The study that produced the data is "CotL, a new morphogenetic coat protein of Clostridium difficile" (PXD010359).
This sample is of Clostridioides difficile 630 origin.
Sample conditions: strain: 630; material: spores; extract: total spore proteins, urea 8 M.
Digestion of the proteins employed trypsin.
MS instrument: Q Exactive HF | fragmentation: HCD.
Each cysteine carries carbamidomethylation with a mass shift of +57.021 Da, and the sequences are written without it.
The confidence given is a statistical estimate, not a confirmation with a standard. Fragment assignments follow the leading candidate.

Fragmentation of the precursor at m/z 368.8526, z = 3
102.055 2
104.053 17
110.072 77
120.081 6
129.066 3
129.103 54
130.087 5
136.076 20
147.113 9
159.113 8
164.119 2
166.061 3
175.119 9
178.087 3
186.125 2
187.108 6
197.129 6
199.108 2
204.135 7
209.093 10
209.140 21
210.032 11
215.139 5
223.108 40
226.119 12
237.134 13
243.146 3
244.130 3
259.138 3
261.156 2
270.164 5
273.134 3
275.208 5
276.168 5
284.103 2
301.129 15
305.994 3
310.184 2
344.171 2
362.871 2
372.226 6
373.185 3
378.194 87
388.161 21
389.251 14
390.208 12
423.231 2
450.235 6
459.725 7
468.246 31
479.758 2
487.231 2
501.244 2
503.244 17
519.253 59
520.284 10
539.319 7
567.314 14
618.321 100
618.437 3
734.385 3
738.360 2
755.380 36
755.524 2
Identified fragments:
ion	m/z
imm(E)	102.055
imm(H)	110.072
imm(Y)	136.076
a2	159.113
y1	175.119
b2	187.108
HV-CO internal	209.140
HV internal	237.134
y2-NH3	259.138
YH-CO internal	273.134
y2	276.168
YH internal	301.129
y3-NH3	373.185
y6²⁺	378.194
SYH internal	388.161
y3	390.208
y7²⁺	459.725
b4	487.231
y4-H2O	501.244
y8²⁺	503.244
y4	519.253
y5	618.321
y6-NH3	738.360
y6	755.380
Candidate: VSYHVENTR
Conf.: confident, 99%
Close rivals: n/a
Molecular formula: C47H73N15O16 | Monoisotopic mass: 1103.5360 Da | Mass error: -0.0 ppm | Intensity explained: 62% | Cleavages seen: 8 of 8 | Protein: DNA-directed RNA polymerase subunit alpha (rpoA, Q18CI5) | Location: 176-184 | Species: Clostridioides difficile | Precursor neutral mass: 1103.536 Da | Stretches of unproven order: none